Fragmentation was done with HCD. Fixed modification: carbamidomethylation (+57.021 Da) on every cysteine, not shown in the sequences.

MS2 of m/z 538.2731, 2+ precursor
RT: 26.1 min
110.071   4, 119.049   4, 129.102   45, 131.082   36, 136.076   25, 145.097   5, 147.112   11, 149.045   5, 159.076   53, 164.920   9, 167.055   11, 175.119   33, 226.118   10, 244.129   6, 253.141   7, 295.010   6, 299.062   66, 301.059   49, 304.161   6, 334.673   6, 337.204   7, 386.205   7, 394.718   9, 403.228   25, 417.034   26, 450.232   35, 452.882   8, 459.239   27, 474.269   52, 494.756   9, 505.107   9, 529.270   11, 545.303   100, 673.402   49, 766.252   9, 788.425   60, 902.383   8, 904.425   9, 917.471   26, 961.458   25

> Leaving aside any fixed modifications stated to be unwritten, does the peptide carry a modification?
No, none.

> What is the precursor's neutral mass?
It is 1074.532 Da, since (m/z − 1.00728) × 2 gives that value.

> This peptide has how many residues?
Its length is 10 residues.

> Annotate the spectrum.
175.119 is y1; 304.161 is y2; 403.228 is y3; 474.269 is y4; 545.303 is y5; 673.402 is y6; 337.204 is y6++; 788.425 is y7; 394.718 is y7++; 917.471 is y8; 459.239 is y8++; 494.756 is y9++; 159.076 is b2; 386.205 is y3-NH3; 450.232 is y8-H2O++; 131.082 is a2; 529.270 is parent-H2O++; 244.129 is internal DK

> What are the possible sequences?
#1 SAEDKAAVER [high]

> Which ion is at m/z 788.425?
The peak at m/z 788.425 is the ion y7, which here means the last 7 residues (DKAAVER), charge 1+.

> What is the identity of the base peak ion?
Identity of m/z 545.303: y5 - the last 5 residues (AAVER), charge 1+.

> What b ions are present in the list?
b2.